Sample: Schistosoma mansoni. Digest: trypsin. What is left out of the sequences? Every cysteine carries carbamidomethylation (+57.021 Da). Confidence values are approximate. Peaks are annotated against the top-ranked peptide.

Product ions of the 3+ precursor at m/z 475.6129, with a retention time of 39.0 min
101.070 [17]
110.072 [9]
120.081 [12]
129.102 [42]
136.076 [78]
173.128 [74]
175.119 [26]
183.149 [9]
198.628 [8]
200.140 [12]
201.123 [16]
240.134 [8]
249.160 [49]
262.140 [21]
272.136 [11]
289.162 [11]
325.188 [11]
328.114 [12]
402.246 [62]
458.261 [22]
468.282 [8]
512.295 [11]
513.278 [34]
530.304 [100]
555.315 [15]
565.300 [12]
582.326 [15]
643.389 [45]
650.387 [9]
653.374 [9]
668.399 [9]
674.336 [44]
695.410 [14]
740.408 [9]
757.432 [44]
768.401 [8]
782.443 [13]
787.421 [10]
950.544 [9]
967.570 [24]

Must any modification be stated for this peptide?
No, there is none to report.

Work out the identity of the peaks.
{"y1": 175.119, "y2": 289.162, "y3": 402.246, "y4": 530.304, "y5": 643.389, "y6": 757.432, "y8": 967.570, "b2": 201.123, "b4": 458.261, "b5": 555.315, "b6": 668.399, "b7": 782.443, "b9^2+": 512.295, "y2-NH3": 272.136, "y4-NH3": 513.278, "y6-NH3": 740.408, "y8-NH3": 950.544, "b6-H2O": 650.387, "a2": 173.128, "int PLN": 325.188, "int KEPL": 468.282, "imm Q": 101.070}

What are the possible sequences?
{"TVKEPLNIQLNR": "very high"}

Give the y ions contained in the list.
y1, y2, y3, y4, y5, y6 and y8.

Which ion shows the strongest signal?
The m/z 530.304 peak is y4, meaning the last 4 residues (QLNR), charge 1+.